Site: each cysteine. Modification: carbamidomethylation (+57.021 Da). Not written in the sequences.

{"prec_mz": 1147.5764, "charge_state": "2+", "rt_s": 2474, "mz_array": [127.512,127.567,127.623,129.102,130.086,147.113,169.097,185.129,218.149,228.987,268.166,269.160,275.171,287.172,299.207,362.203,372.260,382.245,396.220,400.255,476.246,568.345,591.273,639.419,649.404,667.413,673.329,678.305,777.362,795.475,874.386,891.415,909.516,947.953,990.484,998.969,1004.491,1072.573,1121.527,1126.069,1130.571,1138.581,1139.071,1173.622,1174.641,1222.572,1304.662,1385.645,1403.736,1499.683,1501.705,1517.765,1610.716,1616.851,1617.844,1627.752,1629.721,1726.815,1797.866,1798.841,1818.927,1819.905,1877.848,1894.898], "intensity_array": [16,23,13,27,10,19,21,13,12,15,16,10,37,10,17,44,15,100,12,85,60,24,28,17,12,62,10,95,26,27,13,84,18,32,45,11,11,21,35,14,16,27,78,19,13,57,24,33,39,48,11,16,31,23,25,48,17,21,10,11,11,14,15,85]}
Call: KGLTPAVQNYTMVNVSDNSGAK
Assignment confidence: 0.99
Mods: none; Elemental formula: C97H160N28O34S; Calculated monoisotopic mass: 2293.1372 Da; Error: +0.4 ppm; Explained intensity: 84%; Backbone bonds with an ion: 18 of 21; Neutral mass: 2293.138 Da; Order not shown by the fragments: K1-L3, P5-A6
Peak annotations: 147.113 [y1] | 218.149 [y2] | 275.171 [y3] | 362.203 [y4] | 476.246 [y5] | 591.273 [y6] | 678.305 [y7] | 891.415 [y9] | 990.484 [y10] | 1121.527 [y11] | 1222.572 [y12] | 1385.645 [y13] | 1499.683 [y14] | 1627.752 [y15] | 1726.815 [y16] | 1894.898 [y18] | 947.953 [y18^2] | 299.207 [b3] | 400.255 [b4] | 568.345 [b6] | 667.413 [b7] | 795.475 [b8] | 909.516 [b9] | 1072.573 [b10] | 1173.622 [b11] | 1304.662 [b12] | 1403.736 [b13] | 1517.765 [b14] | 1616.851 [b15] | 129.102 [y1-H2O] | 130.086 [y1-NH3] | 874.386 [y9-NH3] | 1610.716 [y15-NH3] | 169.097 [b2-NH3] | 382.245 [b4-H2O] | 649.404 [b7-H2O] | 372.260 [a4] | 639.419 [a7] | 1138.581 [parent-H2O^2] | 1139.071 [parent-NH3^2] | 268.166 [int(PAV)] | 673.329 [int(PAVQNY)] | 1617.844 [b15 13C]

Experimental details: The sample: organism: Metallosphaera javensis; material: whole cells; treatment: none (host monoculture). The enzyme used for digestion was trypsin. Data were collected with HCD fragmentation on Orbitrap Exploris 480.